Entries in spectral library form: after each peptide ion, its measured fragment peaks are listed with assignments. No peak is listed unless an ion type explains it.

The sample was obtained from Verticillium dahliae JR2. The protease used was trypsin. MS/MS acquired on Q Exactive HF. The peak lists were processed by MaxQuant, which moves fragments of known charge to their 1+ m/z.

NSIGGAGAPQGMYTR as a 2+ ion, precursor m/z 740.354
[115.051,16] (GG internal)
[129.066,12] (GA internal)
[171.114,10] (IG internal)
[174.088,113] (a2)
[175.119,47] (y1)
[184.072,85] (b2-H2O)
[186.088,22] (QG internal)
[202.082,236] (b2)
[226.118,40] (PQ internal)
[228.134,12] (IGG internal)
[243.109,21] (GGAG internal)
[297.156,150] (b3-H2O)
[298.139,41] (b3-NH3)
[299.172,16] (IGGA internal)
[315.166,138] (b3)
[426.705,12] (y7++)
[439.230,65] (y3)
[482.238,16] (b6-H2O)
[627.289,75] (y5)
[755.348,14] (y6)
[835.372,45] (y7-NH3)
[852.405,704] (y7)
[923.438,88] (y8)
[980.464,398] (y9)
[1051.498,139] (y10)
[1108.521,235] (y11)
[1165.542,999] (y12)
[1278.617,56] (y13)
Conf.: very high

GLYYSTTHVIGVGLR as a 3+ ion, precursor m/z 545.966
[136.076,999] (imm Y)
[143.118,530] (a2)
[171.113,57] (b2)
[175.119,74] (y1)
[189.086,49] (ST internal)
[299.139,222] (YY-CO internal)
[327.134,52] (YY internal)
[425.766,55] (y8++)
[476.290,34] (y9++)
[501.317,277] (y5)
[614.399,465] (y6)
[713.470,367] (y7)
[733.392,44] (y13++)
[850.519,180] (y8)
[951.570,47] (y9)
[1139.648,154] (y11)
[1302.713,218] (y12)
Conf.: very high

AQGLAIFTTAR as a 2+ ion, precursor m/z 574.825
[84.045,42] (imm Q-NH3)
[86.097,174] (imm L/I)
[101.072,27] (imm Q)
[120.082,53] (imm F)
[143.118,25] (GL-CO internal)
[157.134,16] (LA-CO internal)
[158.093,18] (y1-NH3)
[171.113,47] (GL internal)
[172.108,42] (a2)
[175.119,105] (y1)
[183.077,209] (b2-NH3)
[185.129,17] (LA internal)
[186.087,14] (QG internal)
[200.103,368] (b2)
[240.098,59] (b3-NH3)
[242.150,71] (GLA internal)
[246.157,18] (y2)
[257.124,430] (b3)
[299.172,27] (QGL internal)
[342.214,53] (a4)
[347.205,28] (y3)
[353.183,85] (b4-NH3)
[355.237,16] (GLAI internal)
[370.207,49] (b4)
[413.250,15] (a5)
[441.248,24] (b5)
[448.254,124] (y4)
[530.302,61] (y10-H2O++)
[595.321,508] (y5)
[708.406,462] (y6)
[779.443,734] (y7)
[892.522,142] (y8)
[949.548,999] (y9)
[1060.575,48] (y10-NH3)
Conf.: very high

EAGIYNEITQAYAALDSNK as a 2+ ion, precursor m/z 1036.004
[183.077,90] (b2-H2O)
[244.093,71] (NE internal)
[258.109,418] (b3)
[278.113,91] (YN internal)
[343.197,264] (a4)
[348.188,132] (y3)
[353.182,227] (b4-H2O)
[371.193,77] (b4)
[407.156,130] (YNE internal)
[463.215,193] (y4)
[576.296,223] (y5)
[631.276,84] (b6-NH3)
[647.337,342] (y6)
[718.370,357] (y7)
[759.326,169] (b7-H2O)
[881.428,284] (y8)
[952.468,339] (y9)
[1063.498,68] (y10-NH3)
[1080.527,232] (y10)
[1181.576,999] (y11)
[1294.648,312] (y12)
[1423.694,211] (y13)
[1537.749,346] (y14)
[1700.801,434] (y15)
Conf.: very high